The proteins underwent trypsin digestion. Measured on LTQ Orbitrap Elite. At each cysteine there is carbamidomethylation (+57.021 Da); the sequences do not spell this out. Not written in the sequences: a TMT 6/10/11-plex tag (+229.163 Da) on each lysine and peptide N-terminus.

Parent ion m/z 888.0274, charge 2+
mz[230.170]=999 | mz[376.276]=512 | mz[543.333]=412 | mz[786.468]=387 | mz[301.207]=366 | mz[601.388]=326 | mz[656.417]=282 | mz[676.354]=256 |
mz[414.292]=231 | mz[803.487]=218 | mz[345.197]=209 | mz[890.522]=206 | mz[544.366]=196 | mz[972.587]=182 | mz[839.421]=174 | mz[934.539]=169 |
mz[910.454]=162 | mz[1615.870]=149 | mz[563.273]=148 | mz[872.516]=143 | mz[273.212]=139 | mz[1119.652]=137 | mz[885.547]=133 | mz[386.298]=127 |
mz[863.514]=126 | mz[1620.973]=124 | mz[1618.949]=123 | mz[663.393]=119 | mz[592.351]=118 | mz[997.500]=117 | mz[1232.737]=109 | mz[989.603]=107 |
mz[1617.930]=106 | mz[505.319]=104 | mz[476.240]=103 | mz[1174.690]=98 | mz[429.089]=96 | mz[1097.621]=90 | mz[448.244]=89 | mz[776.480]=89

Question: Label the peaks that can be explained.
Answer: y1 (376.276), y3 (544.366), y4 (601.388), y6 (786.468), y7 (885.547), y9 (1119.652), y10 (1232.737), b1 (301.207), b2 (414.292), b3 (543.333), b4 (656.417), b5 (803.487), b6 (890.522), b7 (989.603), b6-H2O (872.516), a1 (273.212), a2 (386.298), intact tag (230.170)

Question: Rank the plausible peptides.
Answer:
  AIELFSVGQGPAK - very strong, 99%

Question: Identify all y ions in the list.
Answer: y1, y3, y4, y6, y7, y9 and y10.

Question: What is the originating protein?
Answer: Glycylpeptide N-tetradecanoyltransferase 1 (Nmt1, Q8K1Q0), residues 95 to 107.

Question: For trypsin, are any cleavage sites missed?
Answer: Missed cleavages: none.